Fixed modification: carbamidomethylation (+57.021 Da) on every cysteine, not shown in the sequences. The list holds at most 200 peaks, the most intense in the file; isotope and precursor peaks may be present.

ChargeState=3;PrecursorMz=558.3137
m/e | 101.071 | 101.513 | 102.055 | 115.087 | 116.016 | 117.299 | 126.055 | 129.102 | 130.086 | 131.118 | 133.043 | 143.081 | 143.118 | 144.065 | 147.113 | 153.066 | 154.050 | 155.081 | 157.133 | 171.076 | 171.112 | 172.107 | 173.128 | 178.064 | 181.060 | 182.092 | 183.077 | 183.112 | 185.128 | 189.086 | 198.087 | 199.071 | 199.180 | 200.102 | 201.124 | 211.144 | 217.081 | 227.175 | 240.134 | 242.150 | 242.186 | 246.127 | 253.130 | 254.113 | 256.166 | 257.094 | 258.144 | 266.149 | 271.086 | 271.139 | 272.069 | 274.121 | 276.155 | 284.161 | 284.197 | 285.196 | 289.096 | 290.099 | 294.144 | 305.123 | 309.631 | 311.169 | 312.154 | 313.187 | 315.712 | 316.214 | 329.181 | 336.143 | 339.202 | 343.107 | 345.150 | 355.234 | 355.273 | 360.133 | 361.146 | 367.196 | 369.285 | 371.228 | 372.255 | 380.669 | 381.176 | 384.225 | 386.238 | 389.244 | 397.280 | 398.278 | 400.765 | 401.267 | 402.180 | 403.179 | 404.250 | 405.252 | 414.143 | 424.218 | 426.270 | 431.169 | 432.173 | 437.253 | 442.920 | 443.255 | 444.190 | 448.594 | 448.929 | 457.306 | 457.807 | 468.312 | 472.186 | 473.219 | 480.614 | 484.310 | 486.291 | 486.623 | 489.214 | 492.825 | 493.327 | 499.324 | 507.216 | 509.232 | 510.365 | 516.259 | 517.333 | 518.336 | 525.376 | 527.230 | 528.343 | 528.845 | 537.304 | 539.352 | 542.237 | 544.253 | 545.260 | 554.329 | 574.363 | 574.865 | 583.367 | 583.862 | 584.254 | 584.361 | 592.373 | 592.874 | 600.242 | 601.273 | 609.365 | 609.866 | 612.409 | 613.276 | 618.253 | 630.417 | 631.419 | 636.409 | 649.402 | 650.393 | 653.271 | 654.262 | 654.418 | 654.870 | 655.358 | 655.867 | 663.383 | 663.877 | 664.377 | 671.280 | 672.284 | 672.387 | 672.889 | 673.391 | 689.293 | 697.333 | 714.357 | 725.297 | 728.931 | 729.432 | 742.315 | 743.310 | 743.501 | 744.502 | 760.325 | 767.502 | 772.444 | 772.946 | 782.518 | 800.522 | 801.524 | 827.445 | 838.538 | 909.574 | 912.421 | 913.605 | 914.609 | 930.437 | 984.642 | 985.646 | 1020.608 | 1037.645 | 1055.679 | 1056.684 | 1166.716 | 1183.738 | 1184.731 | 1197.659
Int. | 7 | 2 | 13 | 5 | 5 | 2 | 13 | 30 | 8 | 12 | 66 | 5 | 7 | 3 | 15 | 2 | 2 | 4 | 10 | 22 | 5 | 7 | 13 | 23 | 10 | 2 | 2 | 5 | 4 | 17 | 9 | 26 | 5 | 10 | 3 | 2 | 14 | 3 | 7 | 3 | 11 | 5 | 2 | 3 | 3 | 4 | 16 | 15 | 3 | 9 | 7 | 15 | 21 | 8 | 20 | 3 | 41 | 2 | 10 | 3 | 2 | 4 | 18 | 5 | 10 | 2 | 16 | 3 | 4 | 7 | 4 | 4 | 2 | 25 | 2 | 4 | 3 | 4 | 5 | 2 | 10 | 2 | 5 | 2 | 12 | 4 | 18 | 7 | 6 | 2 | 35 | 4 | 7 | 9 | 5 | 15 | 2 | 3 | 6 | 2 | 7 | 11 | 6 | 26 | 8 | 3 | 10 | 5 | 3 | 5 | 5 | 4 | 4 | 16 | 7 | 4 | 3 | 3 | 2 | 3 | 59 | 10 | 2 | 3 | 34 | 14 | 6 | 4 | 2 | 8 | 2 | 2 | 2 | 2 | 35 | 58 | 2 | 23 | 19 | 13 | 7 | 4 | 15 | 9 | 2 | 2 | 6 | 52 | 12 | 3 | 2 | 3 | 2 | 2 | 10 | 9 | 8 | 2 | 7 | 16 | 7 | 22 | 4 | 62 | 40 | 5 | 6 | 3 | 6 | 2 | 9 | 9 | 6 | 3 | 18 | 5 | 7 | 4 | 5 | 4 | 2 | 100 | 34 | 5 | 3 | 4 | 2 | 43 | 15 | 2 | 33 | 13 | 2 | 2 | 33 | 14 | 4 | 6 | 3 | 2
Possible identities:
1. ESLCQAALGLILKEK (very high)
Formula: C73H129N19O23S; Calculated mass: 1671.9229 Da; Bonds covered: 14 of 14; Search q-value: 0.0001; Protein match: Methylcrotonoyl-CoA carboxylase subunit alpha, mitochondrial (MCCC1, Q96RQ3); Position in protein: 506-520
Interpreted peaks:
mz,ion
800.522,y7
133.043,imm C(cam)
672.387,y12++
517.333,y4
583.862,y11-NH3++
630.417,y5
913.605,y8
289.096,internal CQ
672.889,y12++ M+1
404.250,y3
583.367,y11-H2O++
801.524,y7 M+1
528.343,y10++
1055.679,y10
984.642,y9
129.102,y1-H2O
199.071,b2-H2O
457.306,y8++
360.133,internal CQA
584.361,y11-NH3++ M+1
671.280,b6-H2O
276.155,y2
284.197,internal LGL
592.373,y11++
400.765,y7++
743.501,y6
312.154,b3-H2O
189.086,a2
492.825,y9++
258.144,y2-H2O
663.877,y12-NH3++
431.169,internal CQAA
914.609,y8 M+1
274.121,internal LC
147.113,y1
217.081,b2
1056.684,y10 M+1
528.845,y10++ M+1
102.055,a1
173.128,internal SL-CO
985.646,y9 M+1
592.874,y11++ M+1
631.419,y5 M+1
397.280,internal LGLI
448.594,y12+++
242.186,internal LK
157.133,internal AL-CO
315.712,y5++
200.102,internal QA
472.186,b4-H2O
518.336,y4 M+1
729.432,y13++ M+1
271.139,internal QAA
728.931,y13++
457.807,y8++ M+1
130.086,y1-NH3
663.383,y12-H2O++
600.242,b5-H2O
143.118,internal LG-CO
664.377,y12-NH3++ M+1
493.327,y9++ M+1
101.071,imm Q
760.325,b7
401.267,y7++ M+1
172.107,internal QA-CO
1183.738,y11
742.315,b7-H2O
689.293,b6
448.929,y12+++ M+1
402.180,internal LCQ
618.253,b5
386.238,y3-H2O
772.444,y14++
171.112,internal LG
372.255,y6++
183.112,internal SL-H2O
246.127,internal LC-CO
484.310,y9-NH3++
473.219,internal LCQA
744.502,y6 M+1
673.391,y12++ M+2
313.187,internal AALG
143.081,internal AA
486.291,y13+++
199.180,internal LI-CO
115.087,internal AA-CO
672.284,b6-H2O M+1
489.214,internal SLCQ
772.946,y14++ M+1
486.623,y13+++ M+1
1166.716,y11-NH3
371.228,internal LKE
499.324,y4-H2O
355.234,internal ALGL
185.128,internal AL
405.252,y3 M+1
227.175,internal LI
242.150,internal ALG
1184.731,y11 M+1
256.166,internal AAL
201.124,internal SL
912.421,b9-H2O
782.518,y7-H2O
612.409,y5-H2O
384.225,internal QAAL
432.173,internal CQAA M+1
290.099,internal CQ M+1
930.437,b9
316.214,y5++ M+1

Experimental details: The sample under study is from Homo sapiens. Experimental condition: material: brain; extract: sarkosyl-insoluble fraction; method: label-free LC-MS/MS, Q Exactive Plus. Enzymatic digestion was performed using trypsin. Tandem mass spectra were obtained by HCD.